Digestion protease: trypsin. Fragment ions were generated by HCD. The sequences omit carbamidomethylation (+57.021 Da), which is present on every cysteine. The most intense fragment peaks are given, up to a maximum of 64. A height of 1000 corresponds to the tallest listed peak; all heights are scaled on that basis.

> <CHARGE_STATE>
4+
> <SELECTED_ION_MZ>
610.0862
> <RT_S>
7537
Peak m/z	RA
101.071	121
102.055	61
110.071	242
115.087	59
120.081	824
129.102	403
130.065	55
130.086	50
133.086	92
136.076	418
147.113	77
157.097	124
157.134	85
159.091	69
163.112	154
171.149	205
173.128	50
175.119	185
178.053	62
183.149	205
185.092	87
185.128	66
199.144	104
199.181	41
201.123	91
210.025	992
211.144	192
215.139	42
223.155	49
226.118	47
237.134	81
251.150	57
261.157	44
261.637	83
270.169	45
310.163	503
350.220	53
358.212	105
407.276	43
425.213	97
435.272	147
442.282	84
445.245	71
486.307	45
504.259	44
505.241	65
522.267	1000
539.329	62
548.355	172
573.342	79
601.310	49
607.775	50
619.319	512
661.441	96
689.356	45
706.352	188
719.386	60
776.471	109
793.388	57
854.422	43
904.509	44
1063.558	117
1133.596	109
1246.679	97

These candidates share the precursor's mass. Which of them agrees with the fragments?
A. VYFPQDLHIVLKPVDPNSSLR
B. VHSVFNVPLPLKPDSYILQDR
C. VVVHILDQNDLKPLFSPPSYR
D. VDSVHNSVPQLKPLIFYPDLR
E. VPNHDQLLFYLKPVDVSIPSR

(C)

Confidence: 99%
Assigned peaks: 101.071 is Imm-Q, 110.071 is Imm-H, 120.081 is Imm-F, 136.076 is Imm-Y, 157.097 is internal SP-CO, 171.149 is a2, 175.119 is y1, 183.149 is internal PL-CO, 185.092 is internal SP, 199.144 is b2, 211.144 is internal PL, 223.155 is internal HI-CO, 237.134 is internal VH, 251.150 is internal HI, 261.157 is internal LF, 261.637 is y4 2+, 310.163 is y5 2+, 350.220 is internal VHI, 358.212 is internal PLF, 407.276 is a4, 425.213 is y3, 435.272 is b4, 445.245 is internal PLFS, 486.307 is internal KPLF, 504.259 is y4-H2O, 505.241 is y4-NH3, 522.267 is y4, 548.355 is b5, 601.310 is y5-H2O, 619.319 is y5, 661.441 is b6, 706.352 is y6, 776.471 is b7, 1063.558 is y9, 1133.596 is b10, 1246.679 is b11